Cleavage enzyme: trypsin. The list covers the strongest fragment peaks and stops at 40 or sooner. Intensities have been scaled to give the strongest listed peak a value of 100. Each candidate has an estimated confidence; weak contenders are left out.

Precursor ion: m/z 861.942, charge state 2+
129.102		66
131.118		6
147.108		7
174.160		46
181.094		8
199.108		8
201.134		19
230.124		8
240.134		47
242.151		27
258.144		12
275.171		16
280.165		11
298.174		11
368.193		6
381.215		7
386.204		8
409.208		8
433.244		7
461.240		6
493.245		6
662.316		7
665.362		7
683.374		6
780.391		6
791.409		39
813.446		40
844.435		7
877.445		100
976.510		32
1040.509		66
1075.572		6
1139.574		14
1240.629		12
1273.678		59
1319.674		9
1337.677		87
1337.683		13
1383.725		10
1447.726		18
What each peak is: 275.17 is y2 +QK; 493.25 is y4 +M(+15.99)A; 780.39 is y7 +SSL; 877.45 is y8 +P; 1040.51 is y9 +Y; 1139.57 is y10 +V; 1240.63 is y11 +T; 1337.68 is y12 +P; 258.14 is b3 +GSI; 386.20 is b4 +Q; 683.37 is b7 +PTV; 129.10 is y1-H2O; 813.45 is y8-CH4SO; 976.51 is y9-CH4SO; 1075.57 is y10-CH4SO; 1273.68 is y12-CH4SO; 1319.67 is y12-H2O; 1447.73 is y13-H2O; 240.13 is b3-H2O; 368.19 is b4-H2O; 665.36 is b7-H2O; 199.11 is int PT; 242.15 is int IQ; 280.17 is int PTV-H2O; 298.17 is int PTV; 461.24 is int PTVY
Shortlist:
* GSIQPTVYPSSLM(+15.99)AQK	very high
PTMs: oxidation on M13; Elemental formula: C75H123N19O25S; Calculated mass: 1721.8658 Da; Intensity explained: 78%; Cleavages seen: 9 of 15; Measured neutral mass: 1721.869 Da; Order not shown by the fragments: G1-I3, S10-L12, M13-A14, Q15-K16